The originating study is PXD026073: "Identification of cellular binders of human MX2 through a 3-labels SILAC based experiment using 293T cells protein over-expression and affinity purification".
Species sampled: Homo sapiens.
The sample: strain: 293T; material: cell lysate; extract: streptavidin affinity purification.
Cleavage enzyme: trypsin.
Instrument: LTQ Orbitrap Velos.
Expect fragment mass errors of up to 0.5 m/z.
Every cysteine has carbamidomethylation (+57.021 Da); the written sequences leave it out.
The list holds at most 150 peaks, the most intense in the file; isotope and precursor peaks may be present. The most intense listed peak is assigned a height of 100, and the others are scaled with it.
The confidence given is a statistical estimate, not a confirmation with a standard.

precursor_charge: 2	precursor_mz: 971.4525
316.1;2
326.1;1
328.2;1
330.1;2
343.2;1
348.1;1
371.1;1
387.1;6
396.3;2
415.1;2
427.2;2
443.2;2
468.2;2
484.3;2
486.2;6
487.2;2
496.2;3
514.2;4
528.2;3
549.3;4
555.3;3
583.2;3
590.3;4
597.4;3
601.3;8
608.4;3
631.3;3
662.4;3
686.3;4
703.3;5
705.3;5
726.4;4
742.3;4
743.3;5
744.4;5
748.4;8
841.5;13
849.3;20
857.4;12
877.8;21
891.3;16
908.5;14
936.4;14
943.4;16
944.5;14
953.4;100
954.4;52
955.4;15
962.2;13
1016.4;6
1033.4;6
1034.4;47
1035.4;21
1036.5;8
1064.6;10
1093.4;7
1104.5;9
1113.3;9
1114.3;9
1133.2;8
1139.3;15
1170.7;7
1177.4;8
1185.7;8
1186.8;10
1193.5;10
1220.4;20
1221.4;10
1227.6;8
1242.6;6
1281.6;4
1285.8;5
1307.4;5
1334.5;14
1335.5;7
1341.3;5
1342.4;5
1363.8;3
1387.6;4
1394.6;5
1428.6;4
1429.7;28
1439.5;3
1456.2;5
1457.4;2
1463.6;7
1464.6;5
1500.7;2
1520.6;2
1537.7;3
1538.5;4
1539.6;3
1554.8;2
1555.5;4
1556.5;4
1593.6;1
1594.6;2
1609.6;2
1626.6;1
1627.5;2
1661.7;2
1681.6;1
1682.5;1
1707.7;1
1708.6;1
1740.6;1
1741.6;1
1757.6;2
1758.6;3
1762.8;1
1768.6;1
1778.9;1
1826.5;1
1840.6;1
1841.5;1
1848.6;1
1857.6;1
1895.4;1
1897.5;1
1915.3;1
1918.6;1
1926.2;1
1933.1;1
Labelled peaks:
387.1,y3 +AMR(+10)
486.2,y4 +V
601.3,y5 +D
748.4,y6 +F
849.3,y7 +T
1034.4,y10 +GGA
1220.4,y11 +W
1334.5,y12 +N
1463.6,y13 +E
841.5,y15^2+ +SM
908.5,b7
1093.4,b10 +GGA
1555.5,b14
1757.6,b16 +AM
468.2,y4-H2O
583.2,y5-H2O
1016.4,y10-H2O
590.3,b5-H2O
705.3,b6-NH3
891.3,b7-NH3
1177.4,b11-NH3
1439.5,b13-NH3
1537.7,b14-H2O
1538.5,b14-NH3
1428.6,a13
962.2,parent-H2O^2+
487.2,y4 M+1
1035.4,y10 M+1
1221.4,y11 M+1
1335.5,y12 M+1
1464.6,y13 M+1
1539.6,b14-NH3 M+1
1556.5,b14 M+1
1758.6,b16 M+1
Top candidate: LFSMENWGGATFDVAMR(+10) (0.90)
Modifications: a heavy SILAC label on R17 | Formula: C80[13C]6H126N18[15N]4O25S2 | Theoretical neutral mass: 1940.8789 Da | Precursor error: +6.0 ppm | Backbone bonds with an ion: 11 of 16 | From protein: Pyruvate carboxylase, mitochondrial (PC, P11498) | Protein's organism: Homo sapiens | Stretches of unproven order: L1-F2, S3-M4, G8-A10, A15-M16